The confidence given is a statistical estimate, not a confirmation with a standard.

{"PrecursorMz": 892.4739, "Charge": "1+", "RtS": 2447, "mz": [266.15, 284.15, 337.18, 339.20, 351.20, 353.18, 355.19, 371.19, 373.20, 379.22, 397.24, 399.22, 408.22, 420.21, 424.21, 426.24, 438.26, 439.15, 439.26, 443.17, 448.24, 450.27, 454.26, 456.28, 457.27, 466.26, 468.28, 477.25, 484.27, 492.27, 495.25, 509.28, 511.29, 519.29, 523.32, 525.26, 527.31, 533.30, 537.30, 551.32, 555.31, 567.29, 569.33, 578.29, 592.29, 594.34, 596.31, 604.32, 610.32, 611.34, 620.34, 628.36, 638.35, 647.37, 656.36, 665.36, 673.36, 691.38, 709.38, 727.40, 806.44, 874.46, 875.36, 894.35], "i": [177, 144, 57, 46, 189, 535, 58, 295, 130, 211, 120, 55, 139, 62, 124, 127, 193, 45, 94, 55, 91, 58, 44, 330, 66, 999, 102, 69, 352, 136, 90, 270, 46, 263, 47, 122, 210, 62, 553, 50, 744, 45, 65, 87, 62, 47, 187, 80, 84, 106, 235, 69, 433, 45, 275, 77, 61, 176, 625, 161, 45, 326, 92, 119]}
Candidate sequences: {"SPVSIATAF": 0.99}
Modified residues: none
Theoretical neutral mass: 891.4702 Da
Precursor mass error: -4.0 ppm
Matched intensity: 58%
Species: Homo sapiens
Order not shown by the fragments: S1-V3
What each peak is: 284.15: b3, 353.18: b4-18, 371.19: b4, 373.20: SIAT internal, 397.24: PVSI internal, 456.28: a5, 466.26: b5-18, 468.28: PVSIA internal, 484.27: b5, 527.31: a6, 537.30: b6-18, 555.31: b6, 569.33: PVSIAT internal, 628.36: a7, 638.35: b7-18, 656.36: b7, 709.38: b8-18, 727.40: b8, 874.46: precursor-18

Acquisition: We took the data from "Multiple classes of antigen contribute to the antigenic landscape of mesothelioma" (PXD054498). Sample species: Homo sapiens. Conditions of this sample: material: pleural effusion cells; clinical group: epithelioid malignant pleural mesothelioma; extract: HLA class I peptides (W6/32 immunoprecipitation). Undigested sample; no protease applied. Data were collected on Bruker Daltonics timsTOF series.